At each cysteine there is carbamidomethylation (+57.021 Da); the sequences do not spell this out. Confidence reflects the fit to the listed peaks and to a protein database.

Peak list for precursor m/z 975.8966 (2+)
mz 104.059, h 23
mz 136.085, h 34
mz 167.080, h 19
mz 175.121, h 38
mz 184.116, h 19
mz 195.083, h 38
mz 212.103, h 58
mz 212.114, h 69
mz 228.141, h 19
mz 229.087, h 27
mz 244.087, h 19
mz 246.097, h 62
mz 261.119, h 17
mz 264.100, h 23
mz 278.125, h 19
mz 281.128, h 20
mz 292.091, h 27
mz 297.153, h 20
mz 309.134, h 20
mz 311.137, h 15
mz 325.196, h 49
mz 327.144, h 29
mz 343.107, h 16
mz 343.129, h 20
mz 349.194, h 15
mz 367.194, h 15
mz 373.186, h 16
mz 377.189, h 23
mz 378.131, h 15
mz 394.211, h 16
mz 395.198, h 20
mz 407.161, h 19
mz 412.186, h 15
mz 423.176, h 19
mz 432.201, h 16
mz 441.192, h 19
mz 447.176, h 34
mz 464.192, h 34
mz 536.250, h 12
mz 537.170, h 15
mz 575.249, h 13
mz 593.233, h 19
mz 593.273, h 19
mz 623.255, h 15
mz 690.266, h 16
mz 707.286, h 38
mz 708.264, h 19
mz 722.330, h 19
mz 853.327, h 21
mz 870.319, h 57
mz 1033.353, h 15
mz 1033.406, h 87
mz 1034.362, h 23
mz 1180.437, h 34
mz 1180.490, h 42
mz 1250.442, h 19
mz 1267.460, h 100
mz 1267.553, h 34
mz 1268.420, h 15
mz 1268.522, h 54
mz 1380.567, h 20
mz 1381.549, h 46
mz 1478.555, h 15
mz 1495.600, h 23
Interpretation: MNNPNLSFYYNECER
Estimated probability: 99%
Chemical formula: C83H119N23O28S2 | Precursor mass error: -12.8 ppm | Share of listed intensity explained: 35% | Backbone bonds with an ion: 10 of 14 | Neutral mass: 1949.779 Da | Residues whose order the peaks leave open: M1-N2, N3-N5, C13-E14
Labelled peaks: {"175.121": "y1", "464.192": "y3", "593.233": "y4", "707.286": "y5", "870.319": "y6", "1033.406": "y7", "1180.490": "y8", "1267.460": "y9", "1380.567": "y10", "246.097": "b2", "447.176": "y3-NH3", "690.266": "y5-NH3", "853.327": "y6-NH3", "1250.442": "y9-NH3", "343.107": "b3-NH3", "407.161": "int(YNE)"}

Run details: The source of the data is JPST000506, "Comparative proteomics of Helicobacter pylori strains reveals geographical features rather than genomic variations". Sample conditions: organism: Helicobacter pylori. Protease used: trypsin.